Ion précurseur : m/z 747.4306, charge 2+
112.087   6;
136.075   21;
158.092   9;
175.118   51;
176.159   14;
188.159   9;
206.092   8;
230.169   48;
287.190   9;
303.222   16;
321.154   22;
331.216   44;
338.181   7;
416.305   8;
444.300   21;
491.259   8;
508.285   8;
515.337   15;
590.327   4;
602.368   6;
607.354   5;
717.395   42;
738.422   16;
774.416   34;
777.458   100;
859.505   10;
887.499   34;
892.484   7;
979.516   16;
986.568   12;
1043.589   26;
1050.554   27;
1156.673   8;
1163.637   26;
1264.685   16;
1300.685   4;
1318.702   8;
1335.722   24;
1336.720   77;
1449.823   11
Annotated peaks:
- y1, 175.118
- y2, 338.181
- y4, 508.285
- y5, 607.354
- y7, 777.458
- y8, 892.484
- y9, 979.516
- y10, 1050.554
- y11, 1163.637
- b1, 331.216
- b2, 444.300
- b3, 515.337
- b4, 602.368
- b5, 717.395
- b6, 774.416
- b7, 887.499
- b8, 986.568
- b9, 1043.589
- b10, 1156.673
- y1-NH3, 158.092
- y2-NH3, 321.154
- y4-NH3, 491.259
- y5-NH3, 590.327
- a1, 303.222
- a2, 416.305
- a7, 859.505
- precursor-H2O(2+), 738.422
- imm(R-NH3), 112.087
- imm(Y), 136.075
- intact tag, 230.169
Assignment: [+229.1629]-TIASDGLVGLYR (50%); or [+229.1629]-TLASDGIVGLYR (50%)

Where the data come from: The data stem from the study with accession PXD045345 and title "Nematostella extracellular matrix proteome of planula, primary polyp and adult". The sample under study is from Nematostella vectensis. Digestion protease: trypsin. Instrument used: Q Exactive.